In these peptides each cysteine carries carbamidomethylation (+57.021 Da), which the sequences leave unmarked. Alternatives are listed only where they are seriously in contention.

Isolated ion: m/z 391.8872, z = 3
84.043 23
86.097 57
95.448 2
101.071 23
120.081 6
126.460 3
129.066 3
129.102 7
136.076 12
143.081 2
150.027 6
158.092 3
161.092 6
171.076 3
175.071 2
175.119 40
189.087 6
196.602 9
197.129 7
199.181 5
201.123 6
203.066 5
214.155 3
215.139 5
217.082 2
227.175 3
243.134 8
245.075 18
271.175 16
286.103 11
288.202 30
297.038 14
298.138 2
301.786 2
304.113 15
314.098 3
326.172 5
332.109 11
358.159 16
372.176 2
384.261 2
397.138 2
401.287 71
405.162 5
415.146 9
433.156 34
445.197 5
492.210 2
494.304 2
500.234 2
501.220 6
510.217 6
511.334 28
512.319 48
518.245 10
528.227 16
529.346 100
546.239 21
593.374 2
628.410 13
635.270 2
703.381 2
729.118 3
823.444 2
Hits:
- TSDELVQIIR (confidence 99%)
PTMs: none
Molecular formula: C50H88N14O18
Calculated mass: 1172.6401 Da
Matched intensity: 84%
Cleavages seen: 8 of 9
From protein: S-adenosylmethionine synthase (SMACR_04316, A0A8S8ZY57)
Protein positions: 340-349
Fragment ions: 84.043: E-18 immonium; 86.097: L/I immonium; 101.071: Q immonium; 158.092: y1-17; 161.092: a2; 171.076: b2-18; 175.071: internal SD-28; 175.119: y1; 189.087: b2; 199.181: internal II-28; 203.066: internal SD; 215.139: internal EL-28; 217.082: internal DE-28; 227.175: internal II; 243.134: internal EL; 245.075: internal DE; 271.175: y2-17; 286.103: b3-18; 288.202: y2; 304.113: b3; 314.098: internal SDE-18; 332.109: internal SDE; 358.159: internal DEL; 384.261: y3-17; 401.287: y3; 405.162: a4; 415.146: b4-18; 433.156: b4; 511.334: y4-18; 512.319: y4-17; 518.245: a5; 528.227: b5-18; 529.346: y4; 546.239: b5; 628.410: y5

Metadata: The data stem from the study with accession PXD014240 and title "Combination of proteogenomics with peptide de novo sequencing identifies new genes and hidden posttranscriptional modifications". The material is from Sordaria macrospora. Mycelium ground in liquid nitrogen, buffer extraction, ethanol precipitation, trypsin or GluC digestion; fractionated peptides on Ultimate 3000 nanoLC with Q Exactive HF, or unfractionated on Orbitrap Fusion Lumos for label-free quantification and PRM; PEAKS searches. Sample conditions: strain: R19027 (wild type); genotype: wild type; genome: PRJNA391581; material: mycelium; time: 7 days; medium: BMM liquid medium; method: trypsin digestion, pH 8. Proteolysis: trypsin.